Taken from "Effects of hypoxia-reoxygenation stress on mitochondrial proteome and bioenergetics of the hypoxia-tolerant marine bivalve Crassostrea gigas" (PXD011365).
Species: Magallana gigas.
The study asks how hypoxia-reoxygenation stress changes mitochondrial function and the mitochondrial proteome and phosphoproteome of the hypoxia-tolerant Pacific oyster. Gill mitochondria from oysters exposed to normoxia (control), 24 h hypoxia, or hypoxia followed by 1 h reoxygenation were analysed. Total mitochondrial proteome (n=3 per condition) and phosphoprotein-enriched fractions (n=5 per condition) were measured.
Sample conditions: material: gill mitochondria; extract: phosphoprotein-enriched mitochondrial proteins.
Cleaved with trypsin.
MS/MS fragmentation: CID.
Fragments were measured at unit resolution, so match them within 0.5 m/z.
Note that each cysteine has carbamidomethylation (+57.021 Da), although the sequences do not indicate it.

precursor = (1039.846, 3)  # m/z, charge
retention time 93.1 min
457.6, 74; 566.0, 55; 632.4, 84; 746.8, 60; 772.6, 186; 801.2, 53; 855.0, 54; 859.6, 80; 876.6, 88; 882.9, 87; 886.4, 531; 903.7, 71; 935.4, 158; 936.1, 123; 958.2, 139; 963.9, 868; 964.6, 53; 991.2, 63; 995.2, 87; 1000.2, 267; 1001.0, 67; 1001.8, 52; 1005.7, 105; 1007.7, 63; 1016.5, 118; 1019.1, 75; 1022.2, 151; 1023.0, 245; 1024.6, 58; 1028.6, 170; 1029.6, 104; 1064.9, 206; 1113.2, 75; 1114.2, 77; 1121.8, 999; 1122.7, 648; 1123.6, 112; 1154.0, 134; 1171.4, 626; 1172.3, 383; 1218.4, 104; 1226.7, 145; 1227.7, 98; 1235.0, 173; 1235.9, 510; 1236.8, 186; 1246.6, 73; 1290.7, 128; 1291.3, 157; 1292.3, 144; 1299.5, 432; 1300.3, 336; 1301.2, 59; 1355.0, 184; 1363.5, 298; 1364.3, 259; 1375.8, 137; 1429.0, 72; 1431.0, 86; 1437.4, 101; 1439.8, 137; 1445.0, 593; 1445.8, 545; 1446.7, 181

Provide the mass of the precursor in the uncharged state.
Evaluating 3 × (m/z − 1.00728) gives 3116.516 Da.

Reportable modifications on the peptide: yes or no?
No.

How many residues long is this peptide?
Number of residues: 27.

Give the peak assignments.
566.0  y10++
632.4  b5-NH3+
772.6  y14++
876.6  b7+
886.4  y16++
935.4  y17++
963.9  y25+++
991.2  y18-H2O++
1000.2  y18++
1064.9  y19++
1121.8  y20++
1171.4  y21++
1235.0  y22++
1299.5  y23++
1363.5  y24++ or b24-H2O++
1429.0  y13+
1445.0  y25++

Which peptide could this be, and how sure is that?
* TQYQQQVNEEVNLDNLASEAQRPSTVR - confident, 99%